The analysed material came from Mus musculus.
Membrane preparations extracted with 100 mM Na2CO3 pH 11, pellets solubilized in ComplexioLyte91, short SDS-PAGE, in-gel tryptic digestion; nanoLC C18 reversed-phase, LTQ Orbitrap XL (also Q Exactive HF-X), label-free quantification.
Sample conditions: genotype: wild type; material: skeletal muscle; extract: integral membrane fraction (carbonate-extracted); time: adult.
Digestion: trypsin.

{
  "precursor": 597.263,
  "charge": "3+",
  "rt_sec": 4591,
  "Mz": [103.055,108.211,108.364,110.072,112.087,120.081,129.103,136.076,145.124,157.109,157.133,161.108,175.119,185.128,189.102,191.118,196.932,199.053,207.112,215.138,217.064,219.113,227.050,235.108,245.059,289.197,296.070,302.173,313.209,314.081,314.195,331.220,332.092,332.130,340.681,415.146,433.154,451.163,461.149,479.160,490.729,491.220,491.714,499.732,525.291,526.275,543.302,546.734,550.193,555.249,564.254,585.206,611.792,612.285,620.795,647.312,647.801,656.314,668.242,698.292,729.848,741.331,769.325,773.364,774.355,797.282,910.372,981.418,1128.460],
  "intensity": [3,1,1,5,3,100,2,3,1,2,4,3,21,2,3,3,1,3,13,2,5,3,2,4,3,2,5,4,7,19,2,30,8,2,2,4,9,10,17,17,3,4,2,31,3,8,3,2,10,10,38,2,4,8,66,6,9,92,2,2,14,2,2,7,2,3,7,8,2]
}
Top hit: C[Pyro-carbamidomethyl]TSFALESC[Carbamidomethyl]AHPDRR, 75%
Precursor neutral mass: 1788.767 Da
Explained peaks: 175.119 y1+, 331.220 y2+, 543.302 y4+, 340.681 y5++, 499.732 y8++, 564.254 y9++, 620.795 y10++, 656.314 y11++, 729.848 y12++, 773.364 y13++, 245.059 b2+, 332.092 b3+, 479.160 b4+, 550.193 b5+, 157.109 y1-H2O+, 313.209 y2-H2O+, 314.195 y2-NH3+, 525.291 y4-H2O+, 526.275 y4-NH3+, 490.729 y8-H2O++, 491.220 y8-NH3++, 555.249 y9-H2O++, 611.792 y10-H2O++, 612.285 y10-NH3++, 647.312 y11-H2O++, 647.801 y11-NH3++, 227.050 b2-H2O+, 314.081 b3-H2O+, 461.149 b4-H2O+, 217.064 a2+, 451.163 a4+, 157.133 AL-CO internal, 185.128 AL internal, 191.118 FA-CO internal, 207.112 SF-CO internal, 219.113 FA internal, 235.108 SF internal, 110.072 H immonium, 112.087 R-NH3 immonium, 120.081 F immonium